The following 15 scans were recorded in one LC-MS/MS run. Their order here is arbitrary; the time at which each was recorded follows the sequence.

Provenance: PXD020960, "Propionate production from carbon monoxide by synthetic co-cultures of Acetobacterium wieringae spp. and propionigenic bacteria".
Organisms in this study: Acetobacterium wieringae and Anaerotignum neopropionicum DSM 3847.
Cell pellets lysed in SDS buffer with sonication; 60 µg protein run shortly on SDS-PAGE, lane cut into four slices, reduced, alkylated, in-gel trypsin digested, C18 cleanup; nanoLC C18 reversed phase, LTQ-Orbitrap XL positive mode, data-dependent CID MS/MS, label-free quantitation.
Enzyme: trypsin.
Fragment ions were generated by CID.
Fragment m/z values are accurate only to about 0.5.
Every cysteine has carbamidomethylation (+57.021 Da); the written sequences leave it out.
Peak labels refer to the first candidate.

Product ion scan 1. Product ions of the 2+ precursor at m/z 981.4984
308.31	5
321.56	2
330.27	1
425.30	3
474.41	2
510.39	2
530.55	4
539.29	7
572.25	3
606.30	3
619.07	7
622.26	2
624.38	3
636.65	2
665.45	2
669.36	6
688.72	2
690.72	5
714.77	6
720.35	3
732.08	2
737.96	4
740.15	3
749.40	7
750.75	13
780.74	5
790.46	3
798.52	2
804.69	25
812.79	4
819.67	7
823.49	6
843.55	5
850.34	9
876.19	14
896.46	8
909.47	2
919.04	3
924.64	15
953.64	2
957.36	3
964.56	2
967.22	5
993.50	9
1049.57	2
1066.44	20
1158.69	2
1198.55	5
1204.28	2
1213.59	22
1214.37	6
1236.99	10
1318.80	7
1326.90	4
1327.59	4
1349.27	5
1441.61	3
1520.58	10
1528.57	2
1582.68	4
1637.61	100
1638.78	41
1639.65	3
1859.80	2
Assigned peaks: y8 = 1066.44; y9 = 1213.59; y11 = 1441.61; y13 = 1637.61; y14++ = 876.19; y15++ = 924.64; b7 = 749.40; b8 = 896.46; y8-NH3 = 1049.57; b9-H2O = 993.50; y13 isotope = 1638.78
What it could be: {"NPLPVDIFDFNCLIER": "99%"}
Retention time: 57.0 min

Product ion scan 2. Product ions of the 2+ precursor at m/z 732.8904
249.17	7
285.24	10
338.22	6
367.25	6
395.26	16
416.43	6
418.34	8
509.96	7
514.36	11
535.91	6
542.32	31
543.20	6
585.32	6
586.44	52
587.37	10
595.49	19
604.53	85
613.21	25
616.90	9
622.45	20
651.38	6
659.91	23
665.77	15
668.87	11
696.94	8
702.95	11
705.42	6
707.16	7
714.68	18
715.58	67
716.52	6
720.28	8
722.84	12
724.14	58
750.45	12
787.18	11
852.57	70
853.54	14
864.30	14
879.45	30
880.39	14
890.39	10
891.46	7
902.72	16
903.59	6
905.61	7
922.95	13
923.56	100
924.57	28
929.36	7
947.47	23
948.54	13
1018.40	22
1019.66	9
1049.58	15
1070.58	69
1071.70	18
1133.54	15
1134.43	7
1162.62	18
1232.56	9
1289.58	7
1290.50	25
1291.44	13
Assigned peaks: y3 = 416.43; y5 = 586.44; y6 = 715.58; y7 = 852.57; y8 = 923.56; y9 = 1070.58; y9++ = 535.91; y10++ = 604.53; y11++ = 668.87; b4 = 395.26; b5 = 542.32; b6 = 613.21; b7 = 750.45; b8 = 879.45; b10 = 1049.58; b11 = 1162.62; y2-H2O = 285.24; y8-H2O = 905.61; a4 = 367.25; a5 = 514.36; a6 = 585.32; p-H2O++ = 724.14; b5 isotope = 543.20; y5 isotope = 587.37; y6 isotope = 716.52; y7 isotope = 853.54; b8 isotope = 880.39; y8 isotope = 924.57; y9 isotope = 1071.70
What it could be: {"GAEHFAHEGLLKR": "99%"}
Retention time: 17.6 min

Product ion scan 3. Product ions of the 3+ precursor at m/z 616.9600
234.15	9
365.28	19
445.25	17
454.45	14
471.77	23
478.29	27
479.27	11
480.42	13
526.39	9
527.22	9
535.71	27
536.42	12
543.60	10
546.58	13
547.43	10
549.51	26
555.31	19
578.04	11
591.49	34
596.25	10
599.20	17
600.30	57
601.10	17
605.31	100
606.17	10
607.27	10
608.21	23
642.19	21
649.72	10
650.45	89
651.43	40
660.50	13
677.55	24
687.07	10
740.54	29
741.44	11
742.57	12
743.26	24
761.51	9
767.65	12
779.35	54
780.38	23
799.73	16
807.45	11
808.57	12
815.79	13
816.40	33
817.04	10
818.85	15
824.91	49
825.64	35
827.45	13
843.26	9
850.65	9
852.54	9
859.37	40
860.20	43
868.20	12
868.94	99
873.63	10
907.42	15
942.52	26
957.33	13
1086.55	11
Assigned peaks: y2 = 234.15; y3 = 365.28; y4 = 478.29; y5 = 549.51; y6 = 650.45; y7 = 779.35; y8 = 907.42; y8++ = 454.45; y10++ = 555.31; y14++ = 767.65; y15++ = 824.91; b7 = 740.54; b8 = 827.45; b9 = 942.52; b9++ = 471.77; b10++ = 535.71; b11++ = 600.30; b14++ = 743.26; b15++ = 808.57; y7-H2O = 761.51; b11-H2O++ = 591.49; b13-H2O++ = 677.55; y4 isotope = 479.27; y6 isotope = 651.43; b7 isotope = 741.44; y7 isotope = 780.38
What it could be: {"ISDSHTVSDQETALMSK": "85%", "ISDSHTVSDQETALM[+15.9949]AK": "15%"}
The fragments do not clearly separate these candidates.
Retention time: 21.2 min

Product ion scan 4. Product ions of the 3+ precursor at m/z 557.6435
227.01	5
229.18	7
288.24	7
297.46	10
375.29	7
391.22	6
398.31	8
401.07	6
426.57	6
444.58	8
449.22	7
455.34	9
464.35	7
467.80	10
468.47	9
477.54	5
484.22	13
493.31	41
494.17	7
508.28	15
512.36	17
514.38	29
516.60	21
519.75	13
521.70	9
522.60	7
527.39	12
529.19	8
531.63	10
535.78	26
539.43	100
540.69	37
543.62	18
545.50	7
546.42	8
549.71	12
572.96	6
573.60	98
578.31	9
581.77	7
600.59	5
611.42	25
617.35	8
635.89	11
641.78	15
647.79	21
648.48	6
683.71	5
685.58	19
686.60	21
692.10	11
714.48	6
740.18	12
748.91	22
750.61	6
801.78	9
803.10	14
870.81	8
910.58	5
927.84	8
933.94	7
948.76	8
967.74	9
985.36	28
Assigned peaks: y2 = 288.24; y4 = 516.60; y5 = 573.60; y6 = 686.60; y7 = 801.78; b5 = 611.42; b9++ = 493.31; b12++ = 635.89; b14-H2O++ = 740.18; b11++ or y11-H2O++ = 578.31; b14++ or y14-H2O++ = 748.91
What it could be: {"RLDLLDGSDIGDLLR": "99%"}
Retention time: 48.0 min

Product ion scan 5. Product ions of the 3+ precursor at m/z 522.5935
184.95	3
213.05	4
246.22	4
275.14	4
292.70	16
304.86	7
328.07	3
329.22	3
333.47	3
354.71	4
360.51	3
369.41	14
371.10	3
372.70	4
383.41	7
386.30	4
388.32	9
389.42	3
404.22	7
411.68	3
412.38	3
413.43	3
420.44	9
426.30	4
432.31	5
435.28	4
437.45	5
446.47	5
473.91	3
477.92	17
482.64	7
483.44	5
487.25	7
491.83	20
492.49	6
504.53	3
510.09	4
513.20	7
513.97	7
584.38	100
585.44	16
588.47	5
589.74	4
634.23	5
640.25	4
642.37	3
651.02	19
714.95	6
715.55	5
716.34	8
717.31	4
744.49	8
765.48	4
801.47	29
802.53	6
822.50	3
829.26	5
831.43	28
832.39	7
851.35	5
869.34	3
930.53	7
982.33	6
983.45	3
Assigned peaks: y3 = 388.32; y5 = 584.38; y5++ = 292.70; y6 = 744.49; y7 = 801.47; y8 = 930.53; y11++ = 651.02; y12++ = 714.95; b6 = 765.48; b7 = 822.50; b8++ = 491.83; y5 isotope = 585.44; y7 isotope = 802.53
What it could be: {"HKPCIEGCPVNVR": "99%"}
Retention time: 16.3 min

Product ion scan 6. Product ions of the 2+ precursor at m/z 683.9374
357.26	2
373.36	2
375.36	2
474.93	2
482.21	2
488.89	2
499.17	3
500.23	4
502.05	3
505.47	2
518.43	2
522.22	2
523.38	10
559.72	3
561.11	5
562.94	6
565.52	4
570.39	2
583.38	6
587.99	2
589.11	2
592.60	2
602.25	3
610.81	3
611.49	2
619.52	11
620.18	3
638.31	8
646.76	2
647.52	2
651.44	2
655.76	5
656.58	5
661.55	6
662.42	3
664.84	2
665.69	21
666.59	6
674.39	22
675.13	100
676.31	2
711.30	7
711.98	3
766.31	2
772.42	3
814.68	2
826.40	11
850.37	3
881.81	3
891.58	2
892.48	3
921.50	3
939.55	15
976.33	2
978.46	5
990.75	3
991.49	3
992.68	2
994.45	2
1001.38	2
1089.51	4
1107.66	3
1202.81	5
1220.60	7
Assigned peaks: y3 = 373.36; y5 = 583.38; y6 = 711.30; y7 = 826.40; y8 = 939.55; y11++ = 619.52; b9 = 994.45; y8-H2O = 921.50; b5-H2O = 523.38; b6-H2O = 638.31; b10-H2O = 1089.51; b11-H2O = 1202.81; p-H2O++ = 675.13
What it could be: {"ELGKIDKPILLK": "99%"}
Retention time: 26.1 min

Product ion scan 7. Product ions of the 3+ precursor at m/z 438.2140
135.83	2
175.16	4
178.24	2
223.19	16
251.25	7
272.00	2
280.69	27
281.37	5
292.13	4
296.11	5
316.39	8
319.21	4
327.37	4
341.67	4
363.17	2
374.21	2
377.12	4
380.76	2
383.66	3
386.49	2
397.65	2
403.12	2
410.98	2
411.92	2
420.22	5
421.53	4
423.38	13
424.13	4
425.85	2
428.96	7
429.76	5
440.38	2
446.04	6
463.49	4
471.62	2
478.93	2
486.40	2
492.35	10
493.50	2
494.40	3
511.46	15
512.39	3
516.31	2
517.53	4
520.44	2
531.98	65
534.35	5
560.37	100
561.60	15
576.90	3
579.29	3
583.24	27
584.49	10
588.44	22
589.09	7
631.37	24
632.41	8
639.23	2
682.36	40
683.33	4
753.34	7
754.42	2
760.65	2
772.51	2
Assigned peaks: y1 = 175.16; y4 = 560.37; y4++ = 280.69; y5 = 631.37; y5++ = 316.39; y9++ = 531.98; y10++ = 588.44; b2 = 251.25; b4 = 423.38; b5 = 583.24; b6 = 682.36; b6++ = 341.67; b7 = 753.34; b8++ = 425.85; a2 = 223.19; y5 isotope = 632.41; b6 isotope = 683.33; b7 isotope = 754.42
What it could be: {"HIGDCVAPCKR": "99%"}
Retention time: 12.6 min

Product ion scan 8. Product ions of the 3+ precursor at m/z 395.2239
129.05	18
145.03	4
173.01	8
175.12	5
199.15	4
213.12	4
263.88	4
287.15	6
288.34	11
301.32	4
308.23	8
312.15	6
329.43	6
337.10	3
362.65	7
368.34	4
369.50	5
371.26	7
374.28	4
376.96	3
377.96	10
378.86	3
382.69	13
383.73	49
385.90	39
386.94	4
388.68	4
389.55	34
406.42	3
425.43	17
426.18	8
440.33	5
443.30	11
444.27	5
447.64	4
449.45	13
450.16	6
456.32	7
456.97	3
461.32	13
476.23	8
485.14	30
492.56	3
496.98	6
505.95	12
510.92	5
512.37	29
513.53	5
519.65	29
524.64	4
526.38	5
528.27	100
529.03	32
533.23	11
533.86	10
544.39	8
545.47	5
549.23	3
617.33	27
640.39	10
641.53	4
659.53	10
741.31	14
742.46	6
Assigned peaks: y1 = 175.12; y2 = 288.34; y3 = 425.43; y4 = 512.37; y5 = 640.39; y6 = 741.31; y8++ = 456.32; y9++ = 485.14; y10++ = 528.27; b5 = 443.30; b6 = 544.39; p-H2O+++ = 389.55; y4 isotope = 513.53; y5 isotope = 641.53; y6 isotope = 742.46
What it could be: {"KSGGITQSHLR": "90%", "KSGGLTQSHLR": "10%"}
Leucine and isoleucine cannot be told apart here.
Retention time: 10.8 min

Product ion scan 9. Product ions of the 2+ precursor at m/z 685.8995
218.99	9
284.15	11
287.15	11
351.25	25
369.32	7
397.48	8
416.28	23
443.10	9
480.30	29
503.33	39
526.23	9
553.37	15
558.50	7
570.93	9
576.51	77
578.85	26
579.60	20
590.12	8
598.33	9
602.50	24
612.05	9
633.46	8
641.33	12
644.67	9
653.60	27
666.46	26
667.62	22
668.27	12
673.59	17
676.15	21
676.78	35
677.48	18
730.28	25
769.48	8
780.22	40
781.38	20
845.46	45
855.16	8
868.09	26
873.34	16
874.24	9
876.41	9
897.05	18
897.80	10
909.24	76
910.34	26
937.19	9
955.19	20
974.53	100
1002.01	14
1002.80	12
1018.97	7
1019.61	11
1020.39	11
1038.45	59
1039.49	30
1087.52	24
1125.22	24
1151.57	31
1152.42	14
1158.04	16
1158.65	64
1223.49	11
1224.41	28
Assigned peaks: y4 = 416.28; y5 = 503.33; y6 = 602.50; y7 = 673.59; y8 = 730.28; y9 = 845.46; y10 = 974.53; y11 = 1087.52; y12 = 1158.65; b3 = 284.15; b4 = 397.48; b5 = 526.23; b6 = 641.33; b8 = 769.48; a4 = 369.32; p-H2O++ = 676.78
What it could be: {"IVAIEDGAVSGIVK": "99%"}
Retention time: 31.5 min

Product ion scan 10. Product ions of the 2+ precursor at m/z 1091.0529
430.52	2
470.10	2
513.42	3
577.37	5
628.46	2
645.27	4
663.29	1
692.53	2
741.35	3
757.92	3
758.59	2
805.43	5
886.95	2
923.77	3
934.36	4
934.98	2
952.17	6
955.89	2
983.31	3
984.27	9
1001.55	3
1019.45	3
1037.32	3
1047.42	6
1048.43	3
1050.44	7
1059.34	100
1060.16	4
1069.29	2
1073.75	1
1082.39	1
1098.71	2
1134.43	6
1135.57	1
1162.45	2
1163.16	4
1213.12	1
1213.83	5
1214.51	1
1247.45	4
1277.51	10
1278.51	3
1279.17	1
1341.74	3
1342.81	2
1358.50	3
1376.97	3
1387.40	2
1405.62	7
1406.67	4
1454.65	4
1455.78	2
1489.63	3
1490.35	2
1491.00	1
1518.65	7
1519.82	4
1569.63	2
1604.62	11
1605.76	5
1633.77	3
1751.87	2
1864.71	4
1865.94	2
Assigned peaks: y5 = 577.37; y7 = 805.43; y8 = 934.36; y9 = 1047.42; y10 = 1162.45; y11 = 1277.51; y12 = 1405.62; y13 = 1518.65; y14 = 1633.77; y17++ = 984.27; b9 = 1019.45; b10 = 1134.43; b11 = 1247.45; b13 = 1489.63; b14 = 1604.62; b16 = 1864.71; b6-H2O = 645.27; b12-H2O = 1358.50; y9 isotope = 1048.43; b10 isotope = 1135.57; y11 isotope = 1278.51; y12 isotope = 1406.67; y13 isotope = 1519.82; b14 isotope = 1605.76
What it could be: {"TLGFEDLKDDLELDM[+15.9949]IGLK": "99%"}
Retention time: 47.7 min

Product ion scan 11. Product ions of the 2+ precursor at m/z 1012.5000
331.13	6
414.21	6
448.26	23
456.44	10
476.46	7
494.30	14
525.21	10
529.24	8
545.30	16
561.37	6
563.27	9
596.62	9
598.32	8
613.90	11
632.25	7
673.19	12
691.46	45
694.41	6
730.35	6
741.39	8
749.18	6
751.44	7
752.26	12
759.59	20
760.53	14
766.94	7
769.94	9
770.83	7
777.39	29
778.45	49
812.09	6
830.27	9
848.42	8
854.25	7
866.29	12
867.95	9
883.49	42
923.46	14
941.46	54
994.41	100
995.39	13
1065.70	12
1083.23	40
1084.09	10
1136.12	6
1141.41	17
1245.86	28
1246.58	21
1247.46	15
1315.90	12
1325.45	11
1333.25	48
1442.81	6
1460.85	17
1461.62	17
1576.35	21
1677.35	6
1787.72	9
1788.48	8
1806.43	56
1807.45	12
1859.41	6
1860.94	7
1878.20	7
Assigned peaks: y4 = 448.26; y5 = 563.27; y7 = 691.46; y8 = 778.45; y9 = 941.46; y11 = 1141.41; y13 = 1325.45; b6 = 529.24; b10 = 883.49; b12 = 1083.23; b13 = 1246.58; b16 = 1461.62; y5-H2O = 545.30; y7-H2O = 673.19; y9-H2O = 923.46; b9-H2O = 752.26; b11-H2O = 994.41; b11-H2O isotope = 995.39; b12 isotope = 1084.09; b13 isotope = 1247.46
What it could be: {"AASDALVAALEAYSGADTEAK": "99%"}
Retention time: 48.9 min

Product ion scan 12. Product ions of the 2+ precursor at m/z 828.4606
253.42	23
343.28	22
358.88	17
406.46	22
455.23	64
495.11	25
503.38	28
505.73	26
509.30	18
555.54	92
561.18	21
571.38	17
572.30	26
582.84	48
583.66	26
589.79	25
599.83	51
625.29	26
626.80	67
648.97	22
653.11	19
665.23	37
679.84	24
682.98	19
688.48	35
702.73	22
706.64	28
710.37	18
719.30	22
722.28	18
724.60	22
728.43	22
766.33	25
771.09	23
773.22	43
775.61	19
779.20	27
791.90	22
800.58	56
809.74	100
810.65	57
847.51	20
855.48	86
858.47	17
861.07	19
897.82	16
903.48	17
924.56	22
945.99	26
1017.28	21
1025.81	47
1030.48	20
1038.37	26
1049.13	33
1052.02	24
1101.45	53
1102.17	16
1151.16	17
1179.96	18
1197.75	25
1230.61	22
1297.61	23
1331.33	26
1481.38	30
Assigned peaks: y5 = 555.54; y6 = 626.80; y8 = 855.48; y10 = 1025.81; y12 = 1197.75; y13++ = 648.97; b7 = 688.48; b10 = 1030.48; b11 = 1101.45; b13 = 1297.61
What it could be: {"IVFVGDGINDAPVLAR": "99%"}
Retention time: 38.5 min

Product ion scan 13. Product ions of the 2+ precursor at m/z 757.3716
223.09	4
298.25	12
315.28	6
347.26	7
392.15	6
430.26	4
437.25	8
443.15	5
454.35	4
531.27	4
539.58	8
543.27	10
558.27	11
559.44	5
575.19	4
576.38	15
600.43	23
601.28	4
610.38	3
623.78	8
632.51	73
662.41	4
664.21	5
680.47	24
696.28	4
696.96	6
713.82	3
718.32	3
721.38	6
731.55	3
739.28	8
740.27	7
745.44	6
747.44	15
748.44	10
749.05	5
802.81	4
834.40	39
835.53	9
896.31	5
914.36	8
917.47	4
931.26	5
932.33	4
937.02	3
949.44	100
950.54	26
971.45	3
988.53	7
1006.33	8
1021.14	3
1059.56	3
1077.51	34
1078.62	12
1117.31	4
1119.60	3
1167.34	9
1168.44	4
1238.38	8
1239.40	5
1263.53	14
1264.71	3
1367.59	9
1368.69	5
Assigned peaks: y3 = 347.26; y5 = 543.27; y6 = 600.43; y7 = 747.44; y8 = 834.40; y9 = 949.44; y10 = 1077.51; y11 = 1263.53; y11++ = 632.51; y12++ = 713.82; b3 = 437.25; b5 = 680.47; b7 = 914.36; b8 = 971.45; b10 = 1167.34; b11 = 1238.38; b12 = 1367.59; y10-H2O = 1059.56; b5-H2O = 662.41; b7-H2O = 896.31; a2 = 223.09; a6 = 739.28; y6 isotope = 601.28; y8 isotope = 835.53; y9 isotope = 950.54; y10 isotope = 1078.62; b10 isotope = 1168.44; b11 isotope = 1239.40; y11 isotope = 1264.71; b12 isotope = 1368.69
What it could be: {"SYWKDSFGPVAEK": "99%"}
Retention time: 28.2 min

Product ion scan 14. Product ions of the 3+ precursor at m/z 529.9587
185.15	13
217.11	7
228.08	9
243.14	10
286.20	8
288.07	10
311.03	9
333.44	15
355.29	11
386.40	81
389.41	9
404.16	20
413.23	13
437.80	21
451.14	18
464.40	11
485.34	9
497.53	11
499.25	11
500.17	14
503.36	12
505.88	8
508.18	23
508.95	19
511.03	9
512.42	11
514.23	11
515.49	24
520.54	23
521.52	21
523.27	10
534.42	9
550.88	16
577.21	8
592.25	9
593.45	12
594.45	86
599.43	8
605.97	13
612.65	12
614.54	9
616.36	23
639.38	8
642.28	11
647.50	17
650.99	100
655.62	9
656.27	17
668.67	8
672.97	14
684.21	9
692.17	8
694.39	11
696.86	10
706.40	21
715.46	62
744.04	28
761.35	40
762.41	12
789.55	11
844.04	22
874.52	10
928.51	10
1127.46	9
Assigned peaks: y4 = 404.16; y5 = 503.36; y10++ = 515.49; y11++ = 550.88; y12++ = 594.45; y13++ = 650.99; y14++ = 715.46; y15++ = 744.04; b3 = 288.07; y5-H2O = 485.34; y6-NH3 = 599.43; b11-H2O++ = 534.42; y6 or b7 = 616.36
What it could be: {"TGELSAGKVELVAGEK": "99%"}
Retention time: 23.3 min

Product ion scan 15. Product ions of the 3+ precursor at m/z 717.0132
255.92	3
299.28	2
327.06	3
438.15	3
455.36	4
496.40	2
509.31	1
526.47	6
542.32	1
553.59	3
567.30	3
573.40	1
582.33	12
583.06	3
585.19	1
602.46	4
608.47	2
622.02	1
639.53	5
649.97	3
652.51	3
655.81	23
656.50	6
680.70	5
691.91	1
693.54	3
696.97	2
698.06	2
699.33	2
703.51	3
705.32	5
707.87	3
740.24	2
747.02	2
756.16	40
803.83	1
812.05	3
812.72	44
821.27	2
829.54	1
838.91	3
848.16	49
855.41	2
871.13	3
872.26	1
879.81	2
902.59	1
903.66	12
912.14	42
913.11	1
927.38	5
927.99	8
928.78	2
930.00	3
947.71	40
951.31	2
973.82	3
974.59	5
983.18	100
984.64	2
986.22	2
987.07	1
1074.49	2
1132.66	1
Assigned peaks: y5 = 652.51; y10++ = 582.33; y13++ = 756.16; y14++ = 812.72; y15++ = 848.16; y16++ = 912.14; y17++ = 947.71; y18++ = 983.18; b5 = 455.36; b6 = 526.47; b7 = 639.53; y11++ or y18+++ = 655.81
What it could be: {"ALAAQALSIFGDHSDVM[+15.9949]ACR": "99%"}
Retention time: 39.4 min